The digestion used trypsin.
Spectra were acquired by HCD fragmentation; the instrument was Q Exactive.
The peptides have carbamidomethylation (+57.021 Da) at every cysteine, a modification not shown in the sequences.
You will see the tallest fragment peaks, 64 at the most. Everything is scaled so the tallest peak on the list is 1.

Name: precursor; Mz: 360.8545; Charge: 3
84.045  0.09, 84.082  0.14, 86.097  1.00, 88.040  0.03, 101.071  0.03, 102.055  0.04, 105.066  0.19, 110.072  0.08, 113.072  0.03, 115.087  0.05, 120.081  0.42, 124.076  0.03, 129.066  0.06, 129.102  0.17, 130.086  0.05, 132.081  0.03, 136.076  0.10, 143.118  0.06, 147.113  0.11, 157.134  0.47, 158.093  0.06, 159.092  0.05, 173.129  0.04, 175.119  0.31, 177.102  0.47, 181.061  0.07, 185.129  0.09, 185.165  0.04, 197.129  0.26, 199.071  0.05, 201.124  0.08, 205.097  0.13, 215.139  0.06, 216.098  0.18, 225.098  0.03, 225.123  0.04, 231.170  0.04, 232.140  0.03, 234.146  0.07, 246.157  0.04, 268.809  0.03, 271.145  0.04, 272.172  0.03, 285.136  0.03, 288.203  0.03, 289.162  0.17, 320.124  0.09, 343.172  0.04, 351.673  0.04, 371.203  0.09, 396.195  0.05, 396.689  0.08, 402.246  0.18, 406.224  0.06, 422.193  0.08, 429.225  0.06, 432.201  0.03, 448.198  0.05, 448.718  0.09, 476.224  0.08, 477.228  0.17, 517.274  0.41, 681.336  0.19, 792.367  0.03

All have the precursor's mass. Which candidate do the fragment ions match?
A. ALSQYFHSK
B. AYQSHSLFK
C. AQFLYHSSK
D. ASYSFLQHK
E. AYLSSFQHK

ALSQYFHSK (A).

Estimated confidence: confident
Matched peaks: 84.045 (imm. Q-NH3); 84.082 (imm. K-NH3); 86.097 (imm. L/I); 101.071 (imm. Q); 110.072 (imm. H); 120.081 (imm. F); 129.102 (y1-H2O); 130.086 (y1-NH3); 136.076 (imm. Y); 147.113 (y1); 157.134 (a2); 173.129 (int LS-CO); 177.102 (y3-H2O++); 185.129 (b2); 201.124 (int LS); 216.098 (int SQ); 225.098 (int HS); 234.146 (y2); 285.136 (int FH); 371.203 (y3); 396.195 (y6-H2O++); 396.689 (y6-NH3++); 448.198 (int YFH); 448.718 (y7++); 681.336 (y5); 792.367 (y6-NH3)